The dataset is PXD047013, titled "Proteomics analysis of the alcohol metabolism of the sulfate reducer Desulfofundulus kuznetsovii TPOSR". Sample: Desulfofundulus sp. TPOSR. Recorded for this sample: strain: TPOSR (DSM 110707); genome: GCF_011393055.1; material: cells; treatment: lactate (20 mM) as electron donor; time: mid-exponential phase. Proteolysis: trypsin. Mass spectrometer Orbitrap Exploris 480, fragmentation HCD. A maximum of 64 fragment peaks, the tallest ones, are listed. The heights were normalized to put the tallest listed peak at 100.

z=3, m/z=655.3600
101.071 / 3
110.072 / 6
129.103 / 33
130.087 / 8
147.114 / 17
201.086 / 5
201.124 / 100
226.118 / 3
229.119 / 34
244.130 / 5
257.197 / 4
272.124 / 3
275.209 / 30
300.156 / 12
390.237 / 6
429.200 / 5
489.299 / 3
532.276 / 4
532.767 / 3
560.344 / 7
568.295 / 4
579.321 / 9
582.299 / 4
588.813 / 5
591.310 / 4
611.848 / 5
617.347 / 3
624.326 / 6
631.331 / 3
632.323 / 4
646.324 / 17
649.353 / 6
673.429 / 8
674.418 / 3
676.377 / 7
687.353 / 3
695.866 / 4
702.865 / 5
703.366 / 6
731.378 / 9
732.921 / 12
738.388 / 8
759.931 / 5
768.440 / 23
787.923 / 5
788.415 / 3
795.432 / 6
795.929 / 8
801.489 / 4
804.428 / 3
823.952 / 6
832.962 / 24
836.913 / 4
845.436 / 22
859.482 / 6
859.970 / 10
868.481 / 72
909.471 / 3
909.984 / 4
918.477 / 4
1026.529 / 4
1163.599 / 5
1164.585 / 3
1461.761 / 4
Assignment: DIAEALERQHQIAVDKK
Confidence: 0.99
Chemical formula: C84H142N26O28
Explained intensity: 84%
Cleavages seen: 13 of 16
Source protein: Large ribosomal subunit protein bL9 (rplI, A0A1M6D412)
Location: 97-113
Precursor neutral mass: 1963.058 Da
Peak identities:
101.071 / 3 [imm. Q]
110.072 / 6 [imm. H]
129.103 / 33 [y1-H2O]
130.087 / 8 [y1-NH3]
147.114 / 17 [y1]
201.086 / 5 [int AE]
201.124 / 100 [a2]
226.118 / 3 [unknown]
229.119 / 34 [b2]
244.130 / 5 [int DK]
257.197 / 4 [y2-H2O]
272.124 / 3 [int AEA]
275.209 / 30 [y2]
300.156 / 12 [b3]
390.237 / 6 [y3]
429.200 / 5 [b4]
489.299 / 3 [y4]
532.276 / 4 [unknown]
532.767 / 3 [unknown]
560.344 / 7 [y5]
568.295 / 4 [unknown]
579.321 / 9 [y15^3]
582.299 / 4 [b10^2]
588.813 / 5 [unknown]
591.310 / 4 [unknown]
611.848 / 5 [unknown]
617.347 / 3 [unknown]
624.326 / 6 [unknown]
631.331 / 3 [unknown]
632.323 / 4 [unknown]
646.324 / 17 [b11^2]
649.353 / 6 [parent-H2O^3]
673.429 / 8 [y6]
674.418 / 3 [unknown]
676.377 / 7 [y11^2]
687.353 / 3 [unknown]
695.866 / 4 [unknown]
702.865 / 5 [b12^2]
703.366 / 6 [b12^2 13C]
731.378 / 9 [unknown]
732.921 / 12 [y12^2]
738.388 / 8 [b13^2]
759.931 / 5 [y13-NH3^2]
768.440 / 23 [y13^2]
787.923 / 5 [b14^2]
788.415 / 3 [unknown]
795.432 / 6 [unknown]
795.929 / 8 [unknown]
801.489 / 4 [y7]
804.428 / 3 [unknown]
823.952 / 6 [y14-H2O^2]
832.962 / 24 [y14^2]
836.913 / 4 [b15-NH3^2]
845.436 / 22 [b15^2]
859.482 / 6 [y15-H2O^2]
859.970 / 10 [y15-NH3^2]
868.481 / 72 [y15^2]
909.471 / 3 [unknown]
909.984 / 4 [unknown]
918.477 / 4 [unknown]
1026.529 / 4 [b9]
1163.599 / 5 [b10]
1164.585 / 3 [unknown]
1461.761 / 4 [unknown]